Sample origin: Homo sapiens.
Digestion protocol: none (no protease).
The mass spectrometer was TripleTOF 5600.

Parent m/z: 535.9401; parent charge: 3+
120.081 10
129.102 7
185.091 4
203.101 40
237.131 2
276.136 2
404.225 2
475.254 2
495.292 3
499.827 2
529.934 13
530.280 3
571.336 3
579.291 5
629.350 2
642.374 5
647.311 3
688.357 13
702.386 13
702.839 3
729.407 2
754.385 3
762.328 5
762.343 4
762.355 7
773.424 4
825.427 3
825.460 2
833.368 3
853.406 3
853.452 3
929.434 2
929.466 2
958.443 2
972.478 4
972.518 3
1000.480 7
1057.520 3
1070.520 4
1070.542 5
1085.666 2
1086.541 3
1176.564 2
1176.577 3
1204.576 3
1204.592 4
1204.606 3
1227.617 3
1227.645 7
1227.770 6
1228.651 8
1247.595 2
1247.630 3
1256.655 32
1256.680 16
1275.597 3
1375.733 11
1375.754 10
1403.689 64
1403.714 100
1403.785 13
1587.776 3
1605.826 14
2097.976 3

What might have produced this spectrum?
KAGFAGDDAPRAVFPS
Estimated probability: 99%
Competing matches: none in contention

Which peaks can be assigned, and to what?
120.081,b3-H2O 2+
185.091,y2-H2O
203.101,y2
276.136,internal AGF
404.225,b4
529.934,precursor-H2O 3+
571.336,internal PRAVF
579.291,b12 2+
647.311,b7
762.343,b8
773.424,y7
833.368,b9
1086.541,b11
1256.655,b13
1403.714,b14

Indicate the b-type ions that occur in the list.
b4, b7, b8, b9, b11, b12, b13 and b14.